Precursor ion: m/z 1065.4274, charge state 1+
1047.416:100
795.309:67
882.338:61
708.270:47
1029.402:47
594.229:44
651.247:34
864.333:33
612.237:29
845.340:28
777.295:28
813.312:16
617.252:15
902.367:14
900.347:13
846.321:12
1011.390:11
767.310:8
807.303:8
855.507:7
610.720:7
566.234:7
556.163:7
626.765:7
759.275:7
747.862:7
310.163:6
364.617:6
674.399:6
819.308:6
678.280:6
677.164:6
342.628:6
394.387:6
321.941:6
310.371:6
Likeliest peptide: YGGGGGYGGSSF, probability 0.99
Modified residues: none | Chemical formula: C47H60N12O17 | Explained intensity: 65% | Backbone bonds with an ion: 6 of 11 | Source protein: Heterogeneous nuclear ribonucleoprotein A0 (HNRNPA0, Q13151) | Protein's organism: Homo sapiens | Residues the ladder does not order: G8-S10
Assignments: 594.23 b(7)-H2O, 612.24 b(7), 617.25 y(6), 651.25 b(8)-H2O, 708.27 b(9)-H2O, 795.31 b(10)-H2O, 813.31 b(10), 845.34 y(10), 882.34 b(11)-H2O, 900.35 b(11), 902.37 y(11), 1047.42 p-H2O

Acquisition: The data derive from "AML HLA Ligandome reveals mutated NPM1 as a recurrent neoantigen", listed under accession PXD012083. Sampled organism(s): Homo sapiens. Sample conditions: material: peripheral blood mononuclear cells; clinical group: acute myeloid leukemia; extract: HLA-bound peptides (immunoprecipitation). Sample preparation did not include digestion with a protease. Frag. method: CID.